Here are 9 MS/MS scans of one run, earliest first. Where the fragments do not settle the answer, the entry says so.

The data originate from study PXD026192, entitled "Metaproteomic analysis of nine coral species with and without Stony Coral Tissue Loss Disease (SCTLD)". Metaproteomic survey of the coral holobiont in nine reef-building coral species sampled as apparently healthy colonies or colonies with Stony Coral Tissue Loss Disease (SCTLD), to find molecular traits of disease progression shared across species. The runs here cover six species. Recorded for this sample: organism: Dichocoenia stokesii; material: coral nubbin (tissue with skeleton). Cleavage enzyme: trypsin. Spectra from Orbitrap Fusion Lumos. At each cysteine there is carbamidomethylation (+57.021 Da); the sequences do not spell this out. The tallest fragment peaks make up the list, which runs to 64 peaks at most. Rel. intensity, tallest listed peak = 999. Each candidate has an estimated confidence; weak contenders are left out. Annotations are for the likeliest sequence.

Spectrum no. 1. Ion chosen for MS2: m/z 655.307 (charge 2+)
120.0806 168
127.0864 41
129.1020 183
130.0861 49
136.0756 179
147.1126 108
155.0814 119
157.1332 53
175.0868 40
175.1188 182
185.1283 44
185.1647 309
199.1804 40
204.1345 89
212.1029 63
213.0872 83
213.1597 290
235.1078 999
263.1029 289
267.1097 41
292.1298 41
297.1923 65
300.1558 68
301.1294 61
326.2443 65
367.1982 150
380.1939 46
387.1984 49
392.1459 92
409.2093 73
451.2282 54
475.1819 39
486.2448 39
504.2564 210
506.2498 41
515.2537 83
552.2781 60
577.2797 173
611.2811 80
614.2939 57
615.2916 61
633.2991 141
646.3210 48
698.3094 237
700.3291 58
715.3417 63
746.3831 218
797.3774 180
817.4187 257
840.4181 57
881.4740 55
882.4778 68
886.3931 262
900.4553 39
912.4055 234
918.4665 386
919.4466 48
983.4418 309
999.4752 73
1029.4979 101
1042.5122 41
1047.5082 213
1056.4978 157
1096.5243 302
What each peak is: no assignments
Interpretation: unassigned

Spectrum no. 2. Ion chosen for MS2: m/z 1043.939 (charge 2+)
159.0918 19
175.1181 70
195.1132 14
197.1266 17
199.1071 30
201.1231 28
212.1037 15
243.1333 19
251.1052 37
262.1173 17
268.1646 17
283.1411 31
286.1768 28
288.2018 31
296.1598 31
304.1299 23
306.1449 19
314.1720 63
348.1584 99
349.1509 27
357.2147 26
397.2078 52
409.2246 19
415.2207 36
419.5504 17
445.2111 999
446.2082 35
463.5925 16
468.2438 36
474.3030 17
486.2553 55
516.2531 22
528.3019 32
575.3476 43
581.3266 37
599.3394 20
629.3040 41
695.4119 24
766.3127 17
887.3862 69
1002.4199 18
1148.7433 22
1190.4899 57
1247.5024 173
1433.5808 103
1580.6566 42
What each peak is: 175.12 = y1, 409.22 = y3, 629.30 = y5, 887.39 = y7, 1002.42 = y8, 1190.49 = y10, 1247.50 = y11, 1433.58 = y12, 1580.66 = y13, 306.14 = b3, 349.15 = int. SNF, 159.09 = imm. W
Interpretation: AAYSNFWGGMDED(me)GYYAR - tentative; alternatively AAYSNFWGGMDE(me)DGYYAR - speculative
The peaks do not settle the modification site.

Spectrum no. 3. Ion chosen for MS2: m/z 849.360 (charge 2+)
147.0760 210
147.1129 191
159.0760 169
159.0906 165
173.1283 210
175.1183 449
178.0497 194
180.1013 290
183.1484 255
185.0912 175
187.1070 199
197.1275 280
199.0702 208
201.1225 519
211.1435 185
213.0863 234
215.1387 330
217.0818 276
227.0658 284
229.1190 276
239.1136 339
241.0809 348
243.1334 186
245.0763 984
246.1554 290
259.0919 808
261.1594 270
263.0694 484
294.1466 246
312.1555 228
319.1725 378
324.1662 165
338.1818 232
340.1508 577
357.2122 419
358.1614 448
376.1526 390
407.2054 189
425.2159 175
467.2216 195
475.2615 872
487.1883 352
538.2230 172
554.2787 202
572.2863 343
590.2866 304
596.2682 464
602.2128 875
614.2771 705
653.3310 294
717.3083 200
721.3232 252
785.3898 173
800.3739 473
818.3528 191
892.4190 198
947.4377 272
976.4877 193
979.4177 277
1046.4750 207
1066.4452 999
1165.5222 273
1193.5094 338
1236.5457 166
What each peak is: 614.28 = y5, 800.37 = y7, 947.44 = y8, 1193.51 = y10, 245.08 = b2, 358.16 = b3, 259.09 = y2-H2O, 596.27 = y5-H2O, 227.07 = b2-H2O, 340.15 = b3-H2O, 487.19 = b4-H2O, 602.21 = b5-H2O, 217.08 = a2, 324.17 = int. SVH, 338.18 = int. VHT, 376.15 = int. DLM(ox), 425.22 = int. SVHT, 467.22 = int. HTVE
Interpretation: EDLM(ox)DMFSVHTVEE - good
Bond coverage: 6 of 13 | Cleavage: one end was not made by the enzyme

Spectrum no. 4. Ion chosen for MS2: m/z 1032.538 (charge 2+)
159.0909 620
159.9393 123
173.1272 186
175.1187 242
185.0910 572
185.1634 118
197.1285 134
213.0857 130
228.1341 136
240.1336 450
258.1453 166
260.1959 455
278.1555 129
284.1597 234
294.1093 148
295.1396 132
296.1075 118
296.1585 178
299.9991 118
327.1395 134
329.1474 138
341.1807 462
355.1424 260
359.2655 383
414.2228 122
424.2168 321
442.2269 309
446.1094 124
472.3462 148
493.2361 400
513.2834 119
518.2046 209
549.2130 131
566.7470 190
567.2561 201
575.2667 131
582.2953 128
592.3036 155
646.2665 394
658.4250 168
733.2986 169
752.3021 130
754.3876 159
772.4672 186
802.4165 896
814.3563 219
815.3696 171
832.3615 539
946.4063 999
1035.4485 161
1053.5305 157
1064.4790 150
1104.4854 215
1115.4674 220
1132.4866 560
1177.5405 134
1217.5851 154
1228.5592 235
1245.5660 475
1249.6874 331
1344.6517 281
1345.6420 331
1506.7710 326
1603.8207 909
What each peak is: 260.20 = y2, 359.27 = y3, 472.35 = y4, 658.43 = y5, 772.47 = y6, 1249.69 = y10, 1506.77 = y12, 1603.82 = y13, 802.42 = y13^2, 258.15 = b3, 240.13 = b3-H2O, 341.18 = b4-H2O, 442.23 = b5-H2O, 296.16 = int. TPP, 355.14 = int. PPC, 513.28 = int. VNWI, 518.20 = int. PPCY, 549.21 = int. PCYQ, 646.27 = int. PPCYQ, 733.30 = int. PPCYQS, 159.09 = imm. W
Interpretation: GSLTTPPCYQSVNWIVLK with an M+1 precursor - firm
Bond coverage: 9 of 17

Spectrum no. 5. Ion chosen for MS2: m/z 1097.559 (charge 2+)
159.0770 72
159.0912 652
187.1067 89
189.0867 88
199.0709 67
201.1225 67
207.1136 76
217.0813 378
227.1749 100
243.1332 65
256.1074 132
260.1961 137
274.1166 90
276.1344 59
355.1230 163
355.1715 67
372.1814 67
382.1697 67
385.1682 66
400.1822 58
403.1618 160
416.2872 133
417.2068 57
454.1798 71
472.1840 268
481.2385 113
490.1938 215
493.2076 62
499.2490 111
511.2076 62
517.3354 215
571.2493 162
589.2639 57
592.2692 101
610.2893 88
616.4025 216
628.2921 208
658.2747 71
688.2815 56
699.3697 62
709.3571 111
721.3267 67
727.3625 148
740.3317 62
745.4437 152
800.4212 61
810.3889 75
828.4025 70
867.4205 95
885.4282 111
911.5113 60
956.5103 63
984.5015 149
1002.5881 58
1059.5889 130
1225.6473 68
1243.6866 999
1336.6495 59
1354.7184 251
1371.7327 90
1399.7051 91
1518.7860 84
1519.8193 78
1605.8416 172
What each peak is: no assignments
Interpretation: unassigned

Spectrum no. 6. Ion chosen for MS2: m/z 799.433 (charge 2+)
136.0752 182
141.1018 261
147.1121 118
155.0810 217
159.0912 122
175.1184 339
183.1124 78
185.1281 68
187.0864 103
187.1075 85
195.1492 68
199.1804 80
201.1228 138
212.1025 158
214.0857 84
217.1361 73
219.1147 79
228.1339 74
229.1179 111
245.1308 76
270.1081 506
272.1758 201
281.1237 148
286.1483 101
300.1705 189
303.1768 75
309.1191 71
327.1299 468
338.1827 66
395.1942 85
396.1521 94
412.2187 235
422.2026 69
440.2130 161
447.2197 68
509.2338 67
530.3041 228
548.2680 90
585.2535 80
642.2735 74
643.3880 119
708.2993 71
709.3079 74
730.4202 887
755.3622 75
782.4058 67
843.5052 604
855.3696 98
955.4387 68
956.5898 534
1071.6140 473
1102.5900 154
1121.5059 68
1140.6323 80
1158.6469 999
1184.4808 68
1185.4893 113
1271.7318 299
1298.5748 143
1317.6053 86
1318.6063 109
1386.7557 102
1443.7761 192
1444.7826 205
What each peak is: no assignments
Interpretation: no peptide assigned

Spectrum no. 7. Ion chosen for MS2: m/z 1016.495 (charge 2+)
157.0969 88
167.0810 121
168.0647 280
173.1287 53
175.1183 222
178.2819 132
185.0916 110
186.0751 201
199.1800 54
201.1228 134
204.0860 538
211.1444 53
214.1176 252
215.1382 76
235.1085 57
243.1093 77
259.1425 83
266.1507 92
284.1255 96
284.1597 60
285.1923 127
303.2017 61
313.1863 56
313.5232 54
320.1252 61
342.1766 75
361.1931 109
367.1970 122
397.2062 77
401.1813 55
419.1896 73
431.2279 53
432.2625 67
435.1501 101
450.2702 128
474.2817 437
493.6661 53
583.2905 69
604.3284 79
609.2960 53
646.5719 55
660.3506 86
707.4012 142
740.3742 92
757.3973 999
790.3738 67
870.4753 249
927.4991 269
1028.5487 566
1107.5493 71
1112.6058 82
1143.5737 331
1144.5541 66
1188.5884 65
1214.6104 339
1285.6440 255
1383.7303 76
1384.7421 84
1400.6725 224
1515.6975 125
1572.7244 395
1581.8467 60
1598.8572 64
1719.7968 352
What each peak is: no assignments
Interpretation: no peptide assigned

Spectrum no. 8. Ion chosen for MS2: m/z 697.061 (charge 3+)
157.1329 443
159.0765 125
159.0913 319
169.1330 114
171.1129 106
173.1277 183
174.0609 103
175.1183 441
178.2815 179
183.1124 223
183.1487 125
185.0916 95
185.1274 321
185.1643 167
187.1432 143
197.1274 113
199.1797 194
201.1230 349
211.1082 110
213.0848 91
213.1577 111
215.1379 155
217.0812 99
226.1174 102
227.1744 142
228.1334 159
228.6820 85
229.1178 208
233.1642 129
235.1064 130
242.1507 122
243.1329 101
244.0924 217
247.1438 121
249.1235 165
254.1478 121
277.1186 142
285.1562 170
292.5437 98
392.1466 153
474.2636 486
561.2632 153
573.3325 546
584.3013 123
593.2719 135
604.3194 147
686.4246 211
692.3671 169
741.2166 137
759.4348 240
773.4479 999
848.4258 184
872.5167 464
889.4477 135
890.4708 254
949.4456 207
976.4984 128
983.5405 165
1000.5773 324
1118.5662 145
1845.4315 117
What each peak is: 175.12 = y1, 474.26 = y4, 573.33 = y5, 686.42 = y6, 773.45 = y7, 872.52 = y8, 1000.58 = y9, 185.13 = b2, 692.37 = b7, 976.50 = b10, 983.54 = y9-NH3, 254.15 = b3-H2O, 561.26 = b6-H2O, 157.13 = a2, 171.11 = int. GL, 173.13 = int. LS-CO, 183.11 = int. LS-H2O, 185.16 = int. IV-CO, 199.18 = int. IL-CO, 201.12 = int. LS, 213.16 = int. IV, 215.14 = int. LE-CO, 227.17 = int. IL, 228.13 = int. LN, 242.15 = int. LQ, 243.13 = int. LE, 285.16 = int. LNG
Interpretation: ALSSGYILNGLQVSIVGLER - firm
Bond coverage: 10 of 19

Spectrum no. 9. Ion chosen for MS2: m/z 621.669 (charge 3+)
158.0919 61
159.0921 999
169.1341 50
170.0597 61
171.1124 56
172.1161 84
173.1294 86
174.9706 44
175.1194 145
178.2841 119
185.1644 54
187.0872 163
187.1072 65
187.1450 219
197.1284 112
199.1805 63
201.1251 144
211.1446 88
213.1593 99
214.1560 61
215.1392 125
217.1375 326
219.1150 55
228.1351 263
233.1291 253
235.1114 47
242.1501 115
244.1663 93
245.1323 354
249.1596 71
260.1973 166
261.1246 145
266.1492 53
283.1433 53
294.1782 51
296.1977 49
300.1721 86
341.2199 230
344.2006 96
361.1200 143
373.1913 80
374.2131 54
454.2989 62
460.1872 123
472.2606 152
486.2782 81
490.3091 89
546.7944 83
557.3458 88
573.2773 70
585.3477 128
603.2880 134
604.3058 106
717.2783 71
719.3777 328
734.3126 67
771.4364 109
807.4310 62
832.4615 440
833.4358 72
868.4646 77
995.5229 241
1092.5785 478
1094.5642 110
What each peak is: no assignments
Interpretation: no peptide assigned